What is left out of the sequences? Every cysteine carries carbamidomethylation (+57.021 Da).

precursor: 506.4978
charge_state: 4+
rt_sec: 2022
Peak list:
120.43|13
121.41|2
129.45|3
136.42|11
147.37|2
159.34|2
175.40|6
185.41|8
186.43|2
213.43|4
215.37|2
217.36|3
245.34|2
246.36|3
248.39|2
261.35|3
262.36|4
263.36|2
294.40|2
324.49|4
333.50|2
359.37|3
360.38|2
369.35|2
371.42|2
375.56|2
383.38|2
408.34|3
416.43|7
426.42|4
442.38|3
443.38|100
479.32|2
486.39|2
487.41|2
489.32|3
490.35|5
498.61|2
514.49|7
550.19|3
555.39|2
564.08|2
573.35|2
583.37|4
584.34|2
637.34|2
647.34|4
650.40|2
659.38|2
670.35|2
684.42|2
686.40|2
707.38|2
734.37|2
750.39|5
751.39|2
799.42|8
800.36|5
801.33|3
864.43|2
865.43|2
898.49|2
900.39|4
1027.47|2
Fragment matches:
mz,ion
550.19,y4
647.34,y5 +P
1027.47,b9
514.49,b9(2+)
120.43,imm. F
136.42,imm. Y
Top candidate: KTHNQGVFDVYSPDM[Oxidation]LR
Certainty: almost certain, 99%
Mods: oxidation on M15; Calculated mass: 2021.9629 Da; Bond coverage: 3 of 16; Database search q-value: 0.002; From protein: PFL-like enzyme TdcE (tdcE, P42632); Organism: Escherichia coli; Residues the ladder does not order: K1-D9, V10-S12, D14-R17

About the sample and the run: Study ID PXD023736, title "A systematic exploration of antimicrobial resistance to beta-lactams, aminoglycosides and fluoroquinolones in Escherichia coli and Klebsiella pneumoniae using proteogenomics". The sample material stems from Escherichia coli. Clinical Escherichia coli and Klebsiella pneumoniae isolates were profiled by whole genome sequencing, broth microdilution susceptibility testing and shotgun proteomics to see which antimicrobial resistance proteins can be detected by LC-MS/MS and explain resistance to beta-lactams, aminoglycosides and fluoroquinolones. Protein abundances, including porins, were compared between resistant and susceptible isolates. Sample conditions: material: cell pellet; medium: Mueller-Hinton II broth; time: overnight culture. Digestion protease: trypsin. Setup: Orbitrap Fusion Lumos, HCD. MS2 resolution: low (0.5 m/z tolerance).